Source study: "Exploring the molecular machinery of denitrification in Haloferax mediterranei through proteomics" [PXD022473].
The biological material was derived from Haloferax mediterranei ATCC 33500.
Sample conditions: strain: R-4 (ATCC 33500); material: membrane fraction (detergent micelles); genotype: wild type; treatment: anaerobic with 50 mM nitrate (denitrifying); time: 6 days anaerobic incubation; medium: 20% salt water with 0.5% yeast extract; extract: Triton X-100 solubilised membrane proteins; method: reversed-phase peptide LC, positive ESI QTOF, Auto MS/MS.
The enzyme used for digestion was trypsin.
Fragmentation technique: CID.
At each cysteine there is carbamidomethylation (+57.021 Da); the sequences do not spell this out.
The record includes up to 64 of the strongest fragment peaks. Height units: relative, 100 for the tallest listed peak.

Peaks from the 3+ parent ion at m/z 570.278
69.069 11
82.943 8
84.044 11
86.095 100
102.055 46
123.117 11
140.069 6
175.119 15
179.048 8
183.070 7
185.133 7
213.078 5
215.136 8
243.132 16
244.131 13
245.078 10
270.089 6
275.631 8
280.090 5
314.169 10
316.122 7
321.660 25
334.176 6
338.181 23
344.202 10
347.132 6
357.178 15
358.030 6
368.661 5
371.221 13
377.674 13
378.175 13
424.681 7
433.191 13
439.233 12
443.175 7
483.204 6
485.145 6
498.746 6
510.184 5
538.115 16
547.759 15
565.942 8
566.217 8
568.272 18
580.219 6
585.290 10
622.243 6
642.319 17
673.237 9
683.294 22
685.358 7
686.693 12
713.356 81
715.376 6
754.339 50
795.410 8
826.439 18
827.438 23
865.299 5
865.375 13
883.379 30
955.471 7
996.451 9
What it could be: {"REVEAGAIEADETYR": "99%"}
Mods: none
Formula: C71H113N21O28
Calculated mass: 1707.8064 Da
Explained intensity: 66%
Backbone bonds with an ion: 10 of 14
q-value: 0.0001
Protein match: Deoxyribonuclease (HFX_0728, I3R2J1)
Order not shown by the fragments: R1-A5
Assignments:
84.044,imm. E-H2O
86.095,imm. L/I
102.055,imm. E
175.119,y_1
243.132,int(IE)
245.078,int(DE)
275.631,y_4-H2O²⁺
314.169,int(AIE)
321.660,b_6²⁺
338.181,y_2
357.178,b_7²⁺
368.661,y_6-H2O²⁺
377.674,y_6²⁺
433.191,y_7-H2O²⁺
439.233,y_3
568.272,y_4
585.290,b_5
642.319,b_6
683.294,y_5
685.358,a_7
713.356,b_7
754.339,y_6
826.439,b_8
865.375,y_7-H2O
883.379,y_7
955.471,b_9
996.451,y_8